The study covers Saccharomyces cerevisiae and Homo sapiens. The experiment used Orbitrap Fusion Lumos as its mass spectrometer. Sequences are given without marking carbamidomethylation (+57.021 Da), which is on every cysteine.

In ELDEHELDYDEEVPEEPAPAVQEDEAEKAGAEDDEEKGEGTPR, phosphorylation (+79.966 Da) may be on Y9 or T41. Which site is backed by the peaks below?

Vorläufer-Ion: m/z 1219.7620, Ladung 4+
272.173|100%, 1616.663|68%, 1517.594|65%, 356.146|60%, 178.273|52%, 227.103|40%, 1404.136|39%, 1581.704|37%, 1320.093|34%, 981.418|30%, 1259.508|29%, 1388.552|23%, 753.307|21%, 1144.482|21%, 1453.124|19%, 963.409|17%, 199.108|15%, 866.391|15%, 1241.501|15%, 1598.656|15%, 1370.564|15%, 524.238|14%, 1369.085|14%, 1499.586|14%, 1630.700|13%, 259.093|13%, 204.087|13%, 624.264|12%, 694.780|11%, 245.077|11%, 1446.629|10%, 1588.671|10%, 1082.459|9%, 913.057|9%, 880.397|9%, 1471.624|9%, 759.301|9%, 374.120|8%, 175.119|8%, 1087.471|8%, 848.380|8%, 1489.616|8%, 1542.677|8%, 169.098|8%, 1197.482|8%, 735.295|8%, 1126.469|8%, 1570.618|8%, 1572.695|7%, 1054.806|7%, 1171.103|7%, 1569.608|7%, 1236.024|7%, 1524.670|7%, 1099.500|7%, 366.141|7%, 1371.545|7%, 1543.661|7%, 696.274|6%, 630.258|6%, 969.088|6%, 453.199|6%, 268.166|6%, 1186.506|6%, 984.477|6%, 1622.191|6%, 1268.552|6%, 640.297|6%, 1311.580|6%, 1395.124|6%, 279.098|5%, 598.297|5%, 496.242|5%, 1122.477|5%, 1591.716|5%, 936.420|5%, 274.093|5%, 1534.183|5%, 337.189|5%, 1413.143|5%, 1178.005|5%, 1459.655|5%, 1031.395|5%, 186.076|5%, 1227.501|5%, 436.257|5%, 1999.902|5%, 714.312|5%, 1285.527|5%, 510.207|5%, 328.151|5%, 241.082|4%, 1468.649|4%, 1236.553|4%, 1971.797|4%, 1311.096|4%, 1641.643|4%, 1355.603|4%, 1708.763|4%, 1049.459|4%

Site = T41; peptide = ELDEHELDYDEEVPEEPAPAVQEDEAEKAGAEDDEEKGEGT(ph)PR. b10 at 1259.508, b12 at 1517.594 and b13 at 1616.663 can be matched with the modification on T41, but not with it on Y9.

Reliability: 99%
Assigned peaks:
272.173 y2
1616.663 b13
1517.594 b12
356.146 internal PEE
227.103 internal PE
1404.136 y27-98(2+)
1581.704 y30-98(2+)
1320.093 y25-98(2+)
981.418 b8
1259.508 b10
1388.552 b11
753.307 b6
1144.482 b9
1453.124 y27(2+)
963.409 b8-18
199.108 internal PE-28
866.391 b7
1241.501 b10-18
1598.656 b13-18
524.238 internal PEEPA
1369.085 y25(2+)
1499.586 b12-18
1630.700 y30(2+)
259.093 internal EE
624.264 b5
694.780 b11(2+)
245.077 internal DE
1588.671 a13
1082.459 y9
913.057 y25(3+)
1471.624 y14-98
759.301 b12(2+)
374.120 internal DEE
175.119 y1
1087.471 y30(3+)
848.380 b7-18
1489.616 a12
1542.677 y15-98
169.098 internal PA
1197.482 y10
735.295 b6-18
1126.469 b9-18
1570.618 y14 isotope
1569.608 y14
1099.500 y10-98
1543.661 y15-98 isotope
696.274 y6
630.258 b10(2+)
969.088 y27(3+)
453.199 internal PEEP
268.166 internal PAV
1186.506 y22-98(2+)
984.477 y9-98
1622.191 y30-17(2+)
640.297 internal PAVQED
279.098 internal DY
598.297 y6-98
1122.477 y21-98(2+)
337.189 internal PAPA
436.257 internal PAPAV
1999.902 y19-98
510.207 y4
241.082 internal EE-18
1468.649 y28-98(2+)
1971.797 b16
1355.603 y26-98(2+)